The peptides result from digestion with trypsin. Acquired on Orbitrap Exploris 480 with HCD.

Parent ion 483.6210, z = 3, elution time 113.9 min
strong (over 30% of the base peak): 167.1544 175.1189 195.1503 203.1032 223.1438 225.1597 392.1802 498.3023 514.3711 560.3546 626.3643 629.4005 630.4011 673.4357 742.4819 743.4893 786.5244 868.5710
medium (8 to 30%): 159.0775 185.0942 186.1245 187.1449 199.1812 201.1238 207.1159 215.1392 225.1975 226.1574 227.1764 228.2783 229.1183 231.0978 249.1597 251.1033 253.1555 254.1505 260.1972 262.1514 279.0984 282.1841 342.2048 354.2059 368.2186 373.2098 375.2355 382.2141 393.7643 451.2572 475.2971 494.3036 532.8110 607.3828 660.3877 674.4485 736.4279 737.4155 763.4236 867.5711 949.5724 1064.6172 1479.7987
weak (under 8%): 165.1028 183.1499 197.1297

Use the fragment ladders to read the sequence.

At charge 3+, a precursor m/z of 483.6210 gives a neutral mass of 1447.841 Da.

y series | from C-terminus | start H2O + H+ (19.018):
y1 175.1189: +156.1011 = R
y2 262.1514: +87.0325 = S
y3 375.2355: +113.0841 = L/I
y4 560.3546: +185.1191 = K(+57.02)
y5 673.4357: +113.0811 = L/I
y6 786.5244: +113.0887 = L/I
y7 949.5724: +163.0480 = Y
y8 1064.6172: +115.0448 = D
From the end of the y ladder to the whole peptide (MH+): 384.23 = a stretch of undetermined residues

So far the sequence reads (384.23 Da)DYLLK[Carbamidomethyl]LSR, with masses in place of the unread parts. L = Leu or Ile.

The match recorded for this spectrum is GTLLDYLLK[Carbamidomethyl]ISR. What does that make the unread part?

GTLL accounts for the 384.23 gap (calc. 384.237).
Its calculated mass is 1447.840 Da, and the precursor gives 1447.841.

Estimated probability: 0.90
Assigned peaks: 175.1189: y1; 262.1514: y2; 375.2355: y3; 560.3546: y4; 673.4357: y5; 786.5244: y6; 393.7643: y6++; 949.5724: y7; 475.2971: y7++; 1064.6172: y8; 532.8110: y8++; 159.0775: b2; 254.1505: b3-H2O; 342.2048: internal-LLD; 392.1802: internal-LDY